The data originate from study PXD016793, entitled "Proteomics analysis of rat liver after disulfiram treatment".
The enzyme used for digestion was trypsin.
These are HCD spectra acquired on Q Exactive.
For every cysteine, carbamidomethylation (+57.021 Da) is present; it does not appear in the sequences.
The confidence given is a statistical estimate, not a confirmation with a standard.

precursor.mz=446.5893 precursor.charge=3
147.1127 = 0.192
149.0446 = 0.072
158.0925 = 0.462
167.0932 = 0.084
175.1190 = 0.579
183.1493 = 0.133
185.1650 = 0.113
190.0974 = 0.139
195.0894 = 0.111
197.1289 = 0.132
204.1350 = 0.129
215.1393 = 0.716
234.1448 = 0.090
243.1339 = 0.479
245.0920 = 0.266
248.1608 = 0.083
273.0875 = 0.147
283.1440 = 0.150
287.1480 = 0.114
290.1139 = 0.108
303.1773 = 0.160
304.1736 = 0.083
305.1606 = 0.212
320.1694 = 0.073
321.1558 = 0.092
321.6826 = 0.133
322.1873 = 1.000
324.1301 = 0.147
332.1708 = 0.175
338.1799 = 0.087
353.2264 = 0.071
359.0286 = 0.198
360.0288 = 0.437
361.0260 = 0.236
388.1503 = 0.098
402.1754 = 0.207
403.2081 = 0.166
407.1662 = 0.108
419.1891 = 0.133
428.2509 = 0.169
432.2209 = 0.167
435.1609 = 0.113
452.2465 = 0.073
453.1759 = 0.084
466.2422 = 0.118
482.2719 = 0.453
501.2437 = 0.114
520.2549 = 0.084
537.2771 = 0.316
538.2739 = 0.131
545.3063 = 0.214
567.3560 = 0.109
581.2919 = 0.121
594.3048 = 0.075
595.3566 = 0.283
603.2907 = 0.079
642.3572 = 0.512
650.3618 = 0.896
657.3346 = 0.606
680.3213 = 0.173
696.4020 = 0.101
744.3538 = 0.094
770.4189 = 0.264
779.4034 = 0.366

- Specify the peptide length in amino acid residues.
  Peptide length = 11 residues.

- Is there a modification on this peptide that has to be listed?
  No reportable modification.

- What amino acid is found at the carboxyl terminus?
  Arginine (R).

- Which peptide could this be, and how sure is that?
  RPVEITPLEQR (firm)

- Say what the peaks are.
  [(158.0925, "y1-17"), (175.1190, "y1"), (303.1773, "y2"), (321.6826, "y5(2+)"), (353.2264, "b3"), (432.2209, "y3"), (482.2719, "b4"), (545.3063, "y4"), (595.3566, "b5"), (642.3572, "y5"), (696.4020, "b6")]
Probably co-isolated: LELAQYR (2+, m/z 446.75): b2 243.1339, y2 338.1799, y3 466.2422, y4 537.2771, y5 650.3618, y6 779.4034